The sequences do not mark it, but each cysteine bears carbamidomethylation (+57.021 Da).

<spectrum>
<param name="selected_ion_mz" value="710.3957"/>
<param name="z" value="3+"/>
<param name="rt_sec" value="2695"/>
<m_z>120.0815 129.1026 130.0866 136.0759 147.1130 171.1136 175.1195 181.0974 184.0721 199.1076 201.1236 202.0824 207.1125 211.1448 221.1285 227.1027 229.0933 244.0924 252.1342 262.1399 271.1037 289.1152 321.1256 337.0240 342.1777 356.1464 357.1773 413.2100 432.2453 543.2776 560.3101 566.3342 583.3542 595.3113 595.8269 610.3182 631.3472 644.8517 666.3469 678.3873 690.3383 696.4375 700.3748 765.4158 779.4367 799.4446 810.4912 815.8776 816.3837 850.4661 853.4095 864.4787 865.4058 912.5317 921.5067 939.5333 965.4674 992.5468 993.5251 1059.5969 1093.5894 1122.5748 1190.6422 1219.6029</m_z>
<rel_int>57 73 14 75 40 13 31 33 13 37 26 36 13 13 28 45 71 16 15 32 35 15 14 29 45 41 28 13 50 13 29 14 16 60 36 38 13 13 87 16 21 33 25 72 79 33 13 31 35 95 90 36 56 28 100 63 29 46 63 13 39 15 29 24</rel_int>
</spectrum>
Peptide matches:
#1 N[Deamidated]VLRVINEPTAAALAYGLDK (0.99)
PTMs: deamidation on N1 | Precursor mass error: +5.8 ppm | Protein match: Stress-70 protein, mitochondrial (HSPA9, P38646) | Residues: 215-234
Explained peaks:
| m/z | ion |
|---|---|
| 921.5067 | y9 |
| 850.4661 | y8 |
| 666.3469 | y6 |
| 779.4367 | y7 |
| 136.0759 | imm(Y) |
| 129.1026 | y1-H2O |
| 939.5333 | b8 |
| 595.3113 | y5 |
| 432.2453 | y4 |
| 992.5468 | y10 |
| 227.1027 | int. EP |
| 147.1130 | y1 |
| 1093.5894 | y11 |
| 199.1076 | int. PT |
| 595.8269 | y12 2+ |
| 696.4375 | b6 |
| 181.0974 | int. PT-H2O |
| 262.1399 | y2 |
| 1190.6422 | y12 |
| 560.3101 | b10-H2O 2+ |
| 357.1773 | int. INE |
| 244.0924 | int. NE |
| 583.3542 | b5 |
| 130.0866 | y1-NH3 |
| 566.3342 | b5-NH3 |
| 810.4912 | b7 |
| 171.1136 | int. GL |
| 631.3472 | b12-H2O 2+ |

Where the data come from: The sample was obtained from Homo sapiens. Peptides were fragmented with HCD.